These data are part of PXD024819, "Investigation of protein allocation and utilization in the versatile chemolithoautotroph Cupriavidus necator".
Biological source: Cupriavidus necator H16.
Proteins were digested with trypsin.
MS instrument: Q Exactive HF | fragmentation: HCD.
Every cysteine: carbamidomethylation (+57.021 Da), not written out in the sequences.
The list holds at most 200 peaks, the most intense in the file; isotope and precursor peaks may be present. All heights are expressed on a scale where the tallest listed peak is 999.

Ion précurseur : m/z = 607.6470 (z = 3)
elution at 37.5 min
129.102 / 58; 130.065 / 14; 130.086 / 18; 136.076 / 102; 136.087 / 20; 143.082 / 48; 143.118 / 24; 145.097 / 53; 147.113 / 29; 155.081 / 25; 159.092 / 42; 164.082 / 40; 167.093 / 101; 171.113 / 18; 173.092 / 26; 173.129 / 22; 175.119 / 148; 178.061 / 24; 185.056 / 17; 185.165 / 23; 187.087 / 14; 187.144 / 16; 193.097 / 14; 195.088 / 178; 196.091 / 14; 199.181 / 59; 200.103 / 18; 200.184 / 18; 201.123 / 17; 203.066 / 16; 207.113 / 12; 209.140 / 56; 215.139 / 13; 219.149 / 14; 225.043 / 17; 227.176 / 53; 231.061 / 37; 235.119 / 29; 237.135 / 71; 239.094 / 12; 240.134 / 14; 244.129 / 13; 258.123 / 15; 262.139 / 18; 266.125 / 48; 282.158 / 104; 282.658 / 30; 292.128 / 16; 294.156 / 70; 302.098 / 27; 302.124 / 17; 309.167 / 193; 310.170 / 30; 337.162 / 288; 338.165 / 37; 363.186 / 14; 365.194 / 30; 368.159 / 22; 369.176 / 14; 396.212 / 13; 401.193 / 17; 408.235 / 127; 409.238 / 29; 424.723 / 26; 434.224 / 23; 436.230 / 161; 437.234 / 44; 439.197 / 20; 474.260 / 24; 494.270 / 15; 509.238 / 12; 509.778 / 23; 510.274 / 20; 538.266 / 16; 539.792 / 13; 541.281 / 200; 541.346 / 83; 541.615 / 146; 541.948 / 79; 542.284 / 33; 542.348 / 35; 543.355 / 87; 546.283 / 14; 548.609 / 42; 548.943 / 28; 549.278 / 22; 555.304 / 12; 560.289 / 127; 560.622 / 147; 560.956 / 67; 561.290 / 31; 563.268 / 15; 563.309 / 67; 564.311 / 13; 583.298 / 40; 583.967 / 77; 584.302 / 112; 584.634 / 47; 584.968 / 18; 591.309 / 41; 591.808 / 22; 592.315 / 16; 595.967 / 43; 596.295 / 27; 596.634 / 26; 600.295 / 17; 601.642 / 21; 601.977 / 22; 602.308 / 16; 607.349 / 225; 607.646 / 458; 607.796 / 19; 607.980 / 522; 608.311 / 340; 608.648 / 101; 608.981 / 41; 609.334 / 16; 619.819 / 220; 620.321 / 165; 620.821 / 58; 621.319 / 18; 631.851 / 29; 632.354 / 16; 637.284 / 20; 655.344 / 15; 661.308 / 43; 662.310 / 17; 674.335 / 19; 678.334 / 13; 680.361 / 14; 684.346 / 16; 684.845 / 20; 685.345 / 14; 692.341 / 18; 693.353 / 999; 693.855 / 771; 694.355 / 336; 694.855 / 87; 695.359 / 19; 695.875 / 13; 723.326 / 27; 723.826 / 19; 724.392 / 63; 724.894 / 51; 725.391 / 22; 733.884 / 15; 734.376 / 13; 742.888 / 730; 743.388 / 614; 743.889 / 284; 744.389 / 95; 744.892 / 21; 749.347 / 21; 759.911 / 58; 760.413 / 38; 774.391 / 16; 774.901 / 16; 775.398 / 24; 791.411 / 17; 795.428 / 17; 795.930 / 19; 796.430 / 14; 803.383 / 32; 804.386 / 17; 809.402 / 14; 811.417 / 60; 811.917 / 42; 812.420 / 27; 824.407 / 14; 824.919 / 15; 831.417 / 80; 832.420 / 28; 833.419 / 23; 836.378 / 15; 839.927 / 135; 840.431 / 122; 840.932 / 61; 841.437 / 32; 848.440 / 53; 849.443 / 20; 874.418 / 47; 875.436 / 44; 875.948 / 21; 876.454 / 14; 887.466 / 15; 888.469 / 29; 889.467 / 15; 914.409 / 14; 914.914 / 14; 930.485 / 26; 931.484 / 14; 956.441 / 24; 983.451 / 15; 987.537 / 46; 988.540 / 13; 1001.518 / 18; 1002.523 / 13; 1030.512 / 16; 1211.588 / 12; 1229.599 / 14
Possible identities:
1. AAGHVFGYAVGLDMTRR (0.99)
PTMs: none; Chemical formula: C80H125N25O22S; Calculated mass: 1819.9152 Da; Precursor mass error: +2.2 ppm; Intensity explained: 79%; Cleavages seen: 14 of 16; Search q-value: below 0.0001; Taxon: Cupriavidus necator
Peak labels: imm Y = 136.076 | b2 = 143.082 | int. AV-CO = 143.118 | int. GH-CO = 167.093 | int. AV = 171.113 | y1 = 175.119 | int. GH = 195.088 | int. GH isotope = 196.091 | b3 = 200.103 | int. HV-CO = 209.140 | int. HV = 237.135 | int. AGH = 266.125 | y4++ = 282.158 | y4++ isotope = 282.658 | int. GYA = 292.128 | int. GHV = 294.156 | a4 = 309.167 | a4 isotope = 310.170 | b4 = 337.162 | b4 isotope = 338.165 | int. AGHV = 365.194 | int. FGY = 368.159 | y6++ = 396.212 | a5 = 408.235 | a5 isotope = 409.238 | y7++ = 424.723 | b5 = 436.230 | b5 isotope = 437.234 | int. FGYA = 439.197 | y8++ = 474.260 | y9++ = 509.778 | y14+++ = 541.281 | y14+++ isotope = 541.615 | y14+++ 2nd isotope = 541.948 | y14+++ 3rd isotope = 542.284 | y4-NH3 = 546.283 | a6 = 555.304 | y15+++ = 560.289 | y15+++ isotope = 560.622 | y15+++ 2nd isotope = 560.956 | y15+++ 3rd isotope = 561.290 | y4 = 563.309 | y4 isotope = 564.311 | b6 = 583.298 | y16+++ = 583.967 | y16+++ isotope = 584.302 | y16+++ 2nd isotope = 584.634 | y16+++ 3rd isotope = 584.968 | y10++ = 591.309 | y10++ isotope = 591.808 | y10++ 2nd isotope = 592.315 | parent-H2O+++ = 601.642 | parent-H2O+++ isotope = 601.977 | parent-H2O+++ 2nd isotope = 602.308 | parent+++ = 607.646 | parent+++ isotope = 607.980 | parent+++ 2nd isotope = 608.311 | parent+++ 3rd isotope = 608.648 | y11++ = 619.819 | y11++ isotope = 620.321 | y11++ 2nd isotope = 620.821 | y11++ 3rd isotope = 621.319 | y5-NH3 = 661.308 | y5-NH3 isotope = 662.310 | y5 = 678.334 | y12-H2O++ = 684.346 | y12-NH3++ = 684.845 | y12-NH3++ isotope = 685.345 | y12++ = 693.353 | y12++ isotope = 693.855 | y12++ 2nd isotope = 694.355 | y12++ 3rd isotope = 694.855 | y13-H2O++ = 733.884 | y13-NH3++ = 734.376 | y13++ = 742.888 | y13++ isotope = 743.388 | y13++ 2nd isotope = 743.889 | y13++ 3rd isotope = 744.389 | y6-NH3 = 774.391 | b8 = 803.383 | b8 isotope = 804.386 | y14++ = 811.417 | y14++ isotope = 811.917 | y14++ 2nd isotope = 812.420 | y7-NH3 = 831.417 | y7-NH3 isotope = 832.420 | y7-NH3 2nd isotope = 833.419 | y15++ = 839.927 | y15++ isotope = 840.431 | y15++ 2nd isotope = 840.932 | y15++ 3rd isotope = 841.437 | y7 = 848.440 | y7 isotope = 849.443 | b9 = 874.418 | y8-NH3 = 930.485 | y8-NH3 isotope = 931.484 | y9-NH3 = 1001.518 | y9-NH3 isotope = 1002.523 | b11 = 1030.512